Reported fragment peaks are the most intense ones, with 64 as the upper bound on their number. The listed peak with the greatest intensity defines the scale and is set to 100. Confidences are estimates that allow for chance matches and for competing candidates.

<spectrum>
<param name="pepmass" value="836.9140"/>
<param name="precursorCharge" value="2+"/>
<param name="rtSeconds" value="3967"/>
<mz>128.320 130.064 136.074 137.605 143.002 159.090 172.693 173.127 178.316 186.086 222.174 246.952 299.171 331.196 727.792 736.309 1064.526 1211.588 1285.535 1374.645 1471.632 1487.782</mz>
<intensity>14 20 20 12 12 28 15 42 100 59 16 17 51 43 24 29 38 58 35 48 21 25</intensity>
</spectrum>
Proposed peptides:
1. GQLYFEQLEYAPSK (fairly confident)
Modified residues: none | Molecular formula: C78H113N17O24 | Precursor error: -0.6 ppm | Bonds covered: 5 of 13 | Measured neutral mass: 1671.813 Da | Stretches of unproven order: G1-Q2, E6-A11, P12-K14
Interpreted peaks: [(186.086, "b2+"), (1211.588, "y10+"), (299.171, "b3+"), (1374.645, "y11+"), (331.196, "y3+"), (1064.526, "y9+"), (136.074, "imm. Y")]

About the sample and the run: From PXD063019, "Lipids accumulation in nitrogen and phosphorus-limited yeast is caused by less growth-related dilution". The study's record names Yarrowia lipolytica and Rhodotorula toruloides. Proteins were proteolysed with trypsin. Fragmentation was carried out by HCD.